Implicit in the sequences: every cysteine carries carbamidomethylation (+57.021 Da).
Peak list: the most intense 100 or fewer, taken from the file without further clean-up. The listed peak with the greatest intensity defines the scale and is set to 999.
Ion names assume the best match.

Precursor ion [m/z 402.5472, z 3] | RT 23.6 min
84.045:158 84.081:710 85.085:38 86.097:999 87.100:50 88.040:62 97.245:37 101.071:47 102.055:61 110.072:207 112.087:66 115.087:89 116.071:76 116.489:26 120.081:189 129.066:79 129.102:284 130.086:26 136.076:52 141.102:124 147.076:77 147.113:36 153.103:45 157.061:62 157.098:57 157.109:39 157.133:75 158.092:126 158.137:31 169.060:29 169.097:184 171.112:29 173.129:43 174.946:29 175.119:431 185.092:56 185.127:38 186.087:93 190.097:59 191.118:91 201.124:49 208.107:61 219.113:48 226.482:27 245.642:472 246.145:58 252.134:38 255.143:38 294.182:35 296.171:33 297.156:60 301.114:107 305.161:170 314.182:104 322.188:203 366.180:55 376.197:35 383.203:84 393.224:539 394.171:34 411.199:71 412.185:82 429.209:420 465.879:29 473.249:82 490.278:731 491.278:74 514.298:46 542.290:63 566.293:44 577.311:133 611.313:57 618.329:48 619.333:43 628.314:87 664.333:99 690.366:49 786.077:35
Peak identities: 175.119 (y1), 322.188 (y2), 393.224 (y3), 490.278 (y4), 245.642 (y4++), 577.311 (y5), 314.182 (b3), 429.209 (b4), 542.290 (b5), 157.109 (y1-H2O), 158.092 (y1-NH3), 305.161 (y2-NH3), 376.197 (y3-NH3), 473.249 (y4-NH3), 169.097 (b2-NH3), 296.171 (b3-H2O), 297.156 (b3-NH3), 411.199 (b4-H2O), 412.185 (b4-NH3), 611.313 (b6-H2O), 514.298 (a5), 157.098 (int. SP-CO), 173.129 (int. LS-CO), 185.092 (int. SP), 186.087 (int. GQ), 191.118 (int. AF-CO), 201.124 (int. LS), 219.113 (int. AF), 301.114 (int. GQD), 84.045 (Q-NH3 immonium), 84.081 (K-NH3 immonium), 86.097 (L/I immonium), 88.040 (D immonium), 101.071 (Q immonium), 112.087 (R-NH3 immonium), 120.081 (F immonium), 85.085 (K-NH3 immonium M+1), 87.100 (L/I immonium M+1), 246.145 (y4++ M+1), 491.278 (y4 M+1)
Suggested sequence: KGQDLSSPAFR (very strong)
PTMs: none
Elemental formula: C52H84N16O17
Intensity explained: 75%
Bond coverage: 8 of 10
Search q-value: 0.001
Observed mass: 1204.620 Da
Specificity: one end was not made by the enzyme
Order not shown by the fragments: K1-Q3

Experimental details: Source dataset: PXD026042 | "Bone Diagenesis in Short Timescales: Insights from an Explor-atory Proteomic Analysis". The material is from Rattus rattus. Experimental condition: material: limb bone; extract: acid-insoluble guanidine hydrochloride extract. The enzyme used for digestion was trypsin. Mass spectrometer used: Q Exactive HF.